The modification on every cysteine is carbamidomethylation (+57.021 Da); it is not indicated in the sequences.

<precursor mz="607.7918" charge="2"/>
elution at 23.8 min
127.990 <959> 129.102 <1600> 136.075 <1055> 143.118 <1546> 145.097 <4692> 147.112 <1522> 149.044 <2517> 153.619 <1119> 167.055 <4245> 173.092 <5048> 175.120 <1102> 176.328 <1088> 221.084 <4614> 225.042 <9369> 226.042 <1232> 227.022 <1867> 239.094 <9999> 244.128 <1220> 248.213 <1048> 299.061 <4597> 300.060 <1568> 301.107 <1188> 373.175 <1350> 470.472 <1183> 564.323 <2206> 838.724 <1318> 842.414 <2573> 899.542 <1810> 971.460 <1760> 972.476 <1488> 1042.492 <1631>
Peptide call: TAAEYDNFRK
Match confidence: confident, 99%
Molecular formula: C53H79N15O18
Mass error: -3.0 ppm
Bonds covered: 5 of 9
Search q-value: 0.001
Precursor neutral mass: 1213.569 Da
Ion assignments:
- 129.102: y1-H2O
- 136.075: imm(Y)
- 145.097: a2
- 147.112: y1
- 173.092: b2
- 244.128: b3
- 373.175: b4
- 564.323: y4
- 842.414: y6
- 971.460: y7
- 1042.492: y8

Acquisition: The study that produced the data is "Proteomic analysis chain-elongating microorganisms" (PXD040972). Sample details: organism: Clostridium kluyveri-dominated enrichment culture; material: cell pellet; medium: mineral medium. Protein digestion was performed with trypsin. Instrument: Q Exactive, HCD.